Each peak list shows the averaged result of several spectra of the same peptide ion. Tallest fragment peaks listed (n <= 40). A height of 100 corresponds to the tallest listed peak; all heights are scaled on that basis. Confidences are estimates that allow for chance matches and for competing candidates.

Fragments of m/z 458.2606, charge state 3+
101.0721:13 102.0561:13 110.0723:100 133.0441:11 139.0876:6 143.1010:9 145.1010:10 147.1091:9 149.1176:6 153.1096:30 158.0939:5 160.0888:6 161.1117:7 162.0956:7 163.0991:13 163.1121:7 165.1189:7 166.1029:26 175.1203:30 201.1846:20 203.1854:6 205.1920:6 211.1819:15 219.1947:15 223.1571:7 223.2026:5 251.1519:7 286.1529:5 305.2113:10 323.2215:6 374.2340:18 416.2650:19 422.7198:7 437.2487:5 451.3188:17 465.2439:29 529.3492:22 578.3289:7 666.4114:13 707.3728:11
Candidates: {"(+304.21)-C(+57.02)IEHLLQR": "confident"}
Modifications: an iTRAQ 8-plex tag on the N-terminus and carbamidomethylation on C1
Elemental formula: C52[13C]7H101N18[15N]O16S
Bonds covered: 6 of 7
Source protein: Catabolite repressor/activator (cra, P0ACP1)
Location: 109-116
Stretches of unproven order: L6-Q7
Identified fragments:
ion	m/z
imm Q	101.0721
imm E	102.0561
imm H	110.0723
imm C(cam)	133.0441
y1-NH3	158.0939
y1	175.1203
int(HL-CO)	223.1571
int(HL)	251.1519
y2-NH3	286.1529
intact tag	305.2113
y3	416.2650
b4^2	422.7198
a1	437.2487
b1	465.2439
y4	529.3492
b2	578.3289
y5	666.4114
b3	707.3728

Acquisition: The sample under study is from Escherichia coli. Fragmentation | HCD.